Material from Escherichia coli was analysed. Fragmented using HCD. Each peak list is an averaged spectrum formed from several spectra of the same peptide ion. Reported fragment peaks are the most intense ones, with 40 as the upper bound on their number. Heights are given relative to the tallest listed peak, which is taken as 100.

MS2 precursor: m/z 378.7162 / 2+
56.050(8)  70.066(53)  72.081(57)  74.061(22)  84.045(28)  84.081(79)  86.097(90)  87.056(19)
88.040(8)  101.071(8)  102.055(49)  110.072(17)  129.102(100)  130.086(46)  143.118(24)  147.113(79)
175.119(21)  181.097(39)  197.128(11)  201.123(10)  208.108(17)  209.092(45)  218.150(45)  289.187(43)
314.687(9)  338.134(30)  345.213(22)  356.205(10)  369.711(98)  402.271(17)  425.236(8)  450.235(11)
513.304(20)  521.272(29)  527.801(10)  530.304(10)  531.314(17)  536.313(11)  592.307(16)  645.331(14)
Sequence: QPELAAK (very high, 99%)
PTMs: none | Intensity explained: 75% | Bond coverage: 6 of 6 | Protein: Homoserine kinase (thrB, P00547) | Species: Escherichia coli
Assignments: 70.066 is Imm-P, 84.045 is Imm-E-H2O, 84.081 is Imm-K-NH3, 86.097 is Imm-L/I, 101.071 is a1+, 102.055 is Imm-E, 129.102 is y1-H2O+, 130.086 is y1-NH3+, 147.113 is y1+, 201.123 is y2-NH3+, 208.108 is b2-H2O+, 209.092 is b2-NH3+, 218.150 is y2+, 289.187 is y3+, 314.687 is y6++, 338.134 is b3-NH3+, 369.711 is p-H2O++, 402.271 is y4+, 450.235 is b4-H2O+, 513.304 is y5-H2O+, 521.272 is b5-H2O+, 531.314 is y5+, 592.307 is b6-H2O+